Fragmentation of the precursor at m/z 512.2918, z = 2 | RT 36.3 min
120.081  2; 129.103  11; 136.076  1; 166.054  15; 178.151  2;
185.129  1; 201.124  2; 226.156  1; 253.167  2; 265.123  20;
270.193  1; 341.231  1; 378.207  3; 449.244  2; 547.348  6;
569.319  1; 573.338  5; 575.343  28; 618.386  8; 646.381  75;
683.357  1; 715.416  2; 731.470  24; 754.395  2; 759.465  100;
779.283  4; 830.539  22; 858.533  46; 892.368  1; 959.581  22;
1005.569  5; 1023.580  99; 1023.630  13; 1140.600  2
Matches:
1) IRAPHALVM(+15.99)	near certain, 99%
Elemental formula: C45H78N14O11S | Calculated monoisotopic mass: 1022.5695 Da | Mass error: -0.5 ppm
Peak annotations:
120.081  2 [?]; 129.103  11 [?]; 136.076  1 [?]; 166.054  15 [y1]; 178.151  2 [?];
185.129  1 [int(AL)]; 201.124  2 [y2-CH4SO]; 226.156  1 [?]; 253.167  2 [b2-NH3]; 265.123  20 [y2];
270.193  1 [b2]; 341.231  1 [b3]; 378.207  3 [y3]; 449.244  2 [y4]; 547.348  6 [a5];
569.319  1 [?]; 573.338  5 [?]; 575.343  28 [b5]; 618.386  8 [a6]; 646.381  75 [b6];
683.357  1 [y6]; 715.416  2 [?]; 731.470  24 [a7]; 754.395  2 [y7]; 759.465  100 [b7];
779.283  4 [?]; 830.539  22 [a8]; 858.533  46 [b8]; 892.368  1 [?]; 959.581  22 [?];
1005.569  5 [?]; 1023.580  99 [precursor]; 1023.630  13 [?]; 1140.600  2 [?]

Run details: Species: Homo sapiens. Experimental condition: strain: ECN90 beta-cell line; material: pancreatic beta cells; treatment: interferon-alpha; fraction: even HPLC fractions pool. No protease step here; the peptides were measured undigested. The measurements were made on Q Exactive HF.